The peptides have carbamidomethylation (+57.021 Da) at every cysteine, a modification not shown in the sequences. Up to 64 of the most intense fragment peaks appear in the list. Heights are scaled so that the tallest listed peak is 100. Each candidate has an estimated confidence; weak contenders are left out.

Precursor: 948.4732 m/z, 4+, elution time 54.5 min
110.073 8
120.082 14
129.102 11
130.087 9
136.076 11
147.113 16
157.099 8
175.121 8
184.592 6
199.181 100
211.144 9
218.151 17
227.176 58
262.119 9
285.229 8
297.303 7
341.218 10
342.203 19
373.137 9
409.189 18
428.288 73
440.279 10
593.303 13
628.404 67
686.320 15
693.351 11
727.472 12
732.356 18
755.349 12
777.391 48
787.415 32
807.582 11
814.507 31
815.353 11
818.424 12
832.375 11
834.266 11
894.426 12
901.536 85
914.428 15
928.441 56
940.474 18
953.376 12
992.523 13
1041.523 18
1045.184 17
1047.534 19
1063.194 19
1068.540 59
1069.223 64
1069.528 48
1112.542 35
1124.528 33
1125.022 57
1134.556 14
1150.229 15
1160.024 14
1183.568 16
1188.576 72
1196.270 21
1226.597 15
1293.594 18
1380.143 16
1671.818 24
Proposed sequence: LLDNMAEFFRPTEQDLQHGNSMNSLSSVSLPLAK picked at isotope +1, probability 80%
Measured neutral mass: 3789.864 Da (M+1 peak)
Marked peaks: 110.073 (imm(H)), 120.082 (imm(F)), 129.102 (y1-H2O), 130.087 (y1-NH3), 147.113 (y1), 199.181 (a2), 211.144 (int LP), 218.151 (y2), 227.176 (b2), 342.203 (b3), 373.137 (int EQD), 428.288 (y4), 628.404 (y6), 727.472 (y7), 814.507 (y8), 901.536 (y9), 1068.540 (y29+++), 1150.229 (y31+++), 1188.576 (y32+++)

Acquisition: Source organism: Homo sapiens. Enzymatic digestion was performed using trypsin. Frag. method: HCD.